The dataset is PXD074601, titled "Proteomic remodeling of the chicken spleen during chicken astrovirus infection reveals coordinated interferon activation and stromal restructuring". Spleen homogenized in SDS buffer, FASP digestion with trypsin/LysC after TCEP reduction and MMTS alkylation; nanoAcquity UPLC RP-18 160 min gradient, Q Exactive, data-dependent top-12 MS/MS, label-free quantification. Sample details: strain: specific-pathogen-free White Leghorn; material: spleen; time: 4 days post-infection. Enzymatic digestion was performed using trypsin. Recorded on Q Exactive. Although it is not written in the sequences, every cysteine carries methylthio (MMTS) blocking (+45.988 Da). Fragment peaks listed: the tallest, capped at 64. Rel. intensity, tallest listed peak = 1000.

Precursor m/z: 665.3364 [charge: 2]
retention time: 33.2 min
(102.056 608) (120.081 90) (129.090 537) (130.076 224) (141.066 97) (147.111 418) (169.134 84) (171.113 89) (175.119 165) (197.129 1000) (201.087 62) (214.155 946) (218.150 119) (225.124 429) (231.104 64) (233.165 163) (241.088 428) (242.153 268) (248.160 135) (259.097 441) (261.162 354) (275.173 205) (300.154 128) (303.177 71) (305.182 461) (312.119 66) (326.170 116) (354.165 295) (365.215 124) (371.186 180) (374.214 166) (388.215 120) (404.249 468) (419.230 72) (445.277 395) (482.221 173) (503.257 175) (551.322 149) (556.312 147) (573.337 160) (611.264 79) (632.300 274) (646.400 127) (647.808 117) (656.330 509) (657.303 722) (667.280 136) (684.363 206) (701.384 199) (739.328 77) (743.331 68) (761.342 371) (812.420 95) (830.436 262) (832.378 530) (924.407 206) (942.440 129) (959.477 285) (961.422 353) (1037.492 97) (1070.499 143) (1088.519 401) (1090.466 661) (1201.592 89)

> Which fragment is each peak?
102.056 is imm(E), 147.111 is y1+, 214.155 is a2+, 225.124 is b2-NH3+, 242.153 is b2+, 275.173 is y2+, 354.165 is b3-NH3+, 371.186 is b3+, 445.277 is y4+, 482.221 is b4-H2O+, 556.312 is y5-NH3+, 573.337 is y5+, 611.264 is b5-H2O+, 656.330 is prec-H2O++, 684.363 is y6-NH3+, 701.384 is y6+, 739.328 is b6-H2O+, 812.420 is y7-H2O+, 830.436 is y7+, 924.407 is b8-H2O+, 942.440 is y8-NH3+, 959.477 is y8+, 1037.492 is b9-H2O+, 1070.499 is y9-H2O+, 1088.519 is y9+, 1201.592 is y10+

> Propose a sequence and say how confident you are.
- QLEEEQQGLQK	0.99

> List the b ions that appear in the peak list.
b2 and b3.

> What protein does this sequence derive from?
Tropomyosin beta chain (TPM2, P19352), residues 38 to 48; it is shared, with other genes numbering 1.

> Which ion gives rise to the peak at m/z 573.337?
mz=573.337; ion=y5+; description=the last 5 residues (QGLQK), charge 1+